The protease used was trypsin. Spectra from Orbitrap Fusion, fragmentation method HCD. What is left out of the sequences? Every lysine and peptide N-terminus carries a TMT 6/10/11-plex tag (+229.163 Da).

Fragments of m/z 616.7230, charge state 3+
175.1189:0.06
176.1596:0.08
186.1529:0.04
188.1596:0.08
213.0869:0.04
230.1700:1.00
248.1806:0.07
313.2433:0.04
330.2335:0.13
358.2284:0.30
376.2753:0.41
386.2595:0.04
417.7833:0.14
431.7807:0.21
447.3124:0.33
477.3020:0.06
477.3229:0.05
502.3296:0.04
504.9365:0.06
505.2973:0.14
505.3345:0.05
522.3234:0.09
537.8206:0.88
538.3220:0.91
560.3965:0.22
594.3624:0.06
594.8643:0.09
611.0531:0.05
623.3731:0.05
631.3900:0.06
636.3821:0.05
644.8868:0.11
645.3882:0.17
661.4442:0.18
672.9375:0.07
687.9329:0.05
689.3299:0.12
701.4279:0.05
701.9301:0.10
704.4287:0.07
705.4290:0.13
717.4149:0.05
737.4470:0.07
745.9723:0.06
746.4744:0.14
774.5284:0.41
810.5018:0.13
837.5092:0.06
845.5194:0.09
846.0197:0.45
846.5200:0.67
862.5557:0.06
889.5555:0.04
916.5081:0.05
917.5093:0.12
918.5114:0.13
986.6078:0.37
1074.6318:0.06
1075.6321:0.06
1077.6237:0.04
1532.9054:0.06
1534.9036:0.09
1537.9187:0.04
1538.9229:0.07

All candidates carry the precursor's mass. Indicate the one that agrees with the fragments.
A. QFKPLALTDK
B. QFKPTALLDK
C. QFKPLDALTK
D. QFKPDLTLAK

Option D. In terms of matched b and y ions, the counts are 9 for A, 8 for B, 11 for C and 17 for D.

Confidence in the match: firm, 99%
Ion assignments: 230.1700 [intact tag]; 538.3220 [b5++ iso1]; 537.8206 [b5++]; 774.5284 [y5]; 376.2753 [y1]; 986.6078 [y7]; 447.3124 [y2]; 358.2284 [b1]; 560.3965 [y3]; 431.7807 [b3++]; 661.4442 [y4]; 505.2973 [b2]; 330.2335 [a1]; 644.8868 [b7++]; 594.8643 [b6++ iso1]; 594.3624 [b6++]; 1075.6321 [b5 iso1]; 477.3020 [a2]; 1074.6318 [b5]; 745.9723 [y9++]; 862.5557 [b3]; 611.0531 [precursor-NH3+++]; 505.3345 [int(FK)]; 717.4149 [int(FKPD)]; 701.4279 [b8++]; 889.5555 [y6]; 213.0869 [int(PD)]